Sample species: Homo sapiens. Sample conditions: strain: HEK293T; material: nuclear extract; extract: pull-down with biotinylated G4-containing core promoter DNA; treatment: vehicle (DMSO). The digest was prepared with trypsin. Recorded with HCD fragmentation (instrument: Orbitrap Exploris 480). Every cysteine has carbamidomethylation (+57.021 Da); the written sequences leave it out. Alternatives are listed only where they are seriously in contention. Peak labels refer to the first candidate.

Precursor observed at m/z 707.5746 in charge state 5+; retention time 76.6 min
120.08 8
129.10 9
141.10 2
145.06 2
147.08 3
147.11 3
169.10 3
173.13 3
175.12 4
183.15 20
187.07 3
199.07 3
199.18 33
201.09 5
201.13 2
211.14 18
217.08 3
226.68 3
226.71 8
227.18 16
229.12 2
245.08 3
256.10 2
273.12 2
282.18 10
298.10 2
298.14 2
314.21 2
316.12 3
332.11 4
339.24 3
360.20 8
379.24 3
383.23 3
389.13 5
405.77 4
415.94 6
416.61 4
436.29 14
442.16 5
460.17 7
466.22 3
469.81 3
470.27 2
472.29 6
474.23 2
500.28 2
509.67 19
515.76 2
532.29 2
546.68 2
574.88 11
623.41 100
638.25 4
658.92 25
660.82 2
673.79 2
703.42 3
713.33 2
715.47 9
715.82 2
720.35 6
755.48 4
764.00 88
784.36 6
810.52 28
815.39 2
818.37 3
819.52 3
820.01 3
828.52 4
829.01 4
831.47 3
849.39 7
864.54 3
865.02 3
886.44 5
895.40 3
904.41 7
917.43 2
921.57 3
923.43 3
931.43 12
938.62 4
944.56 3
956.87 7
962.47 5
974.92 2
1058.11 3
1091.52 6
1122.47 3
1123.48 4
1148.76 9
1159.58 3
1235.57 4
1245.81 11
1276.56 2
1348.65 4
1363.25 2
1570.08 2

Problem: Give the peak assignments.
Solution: 175.12 y1 +R, 472.29 y4 +PVT, 810.52 y7 +PIK, 405.77 y7^2, 938.62 y8 +K, 469.81 y8^2, 1148.76 y10 +PI, 574.88 y10^2, 1245.81 y11 +P, 623.41 y11^2, 415.94 y11^3, 658.92 y12^2 +A, 715.47 y13^2 +L, 764.00 y14^2 +P, 509.67 y14^3, 828.52 y15^2 +E, 1058.11 y20^2, 227.18 b2 +IL, 314.21 b3 +S, 532.29 b5 +SM, 818.37 b8 +GND, 1235.57 b12, 1348.65 b13 +I, 904.41 b18^2, 755.48 y14-NH3^2, 819.52 y15-H2O^2, 820.01 y15-NH3^2, 383.23 b4-H2O, 895.40 b18-H2O^2, 199.18 a2, 141.10 int. AP-CO, 145.06 int. GS, 169.10 int. AP, 173.13 int. LS-CO, 183.15 int. PL-CO, 187.07 int. DA, 199.07 int. SE-H2O, 201.09 int. AE, 201.13 int. LS, 211.14 int. PL, 217.08 int. SE, 245.08 int. ED, 282.18 int. PLA, 298.14 int. AEP, 316.12 int. EDA, 332.11 int. SED, 339.24 int. PIK, 379.24 int. PLAP, 389.13 int. GSED, 436.29 int. PPIK

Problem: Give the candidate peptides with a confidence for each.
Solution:
1. ILSSMGNDDKSSIAGSEDAEPLAPPIKPIKPVTR (very strong, 99%)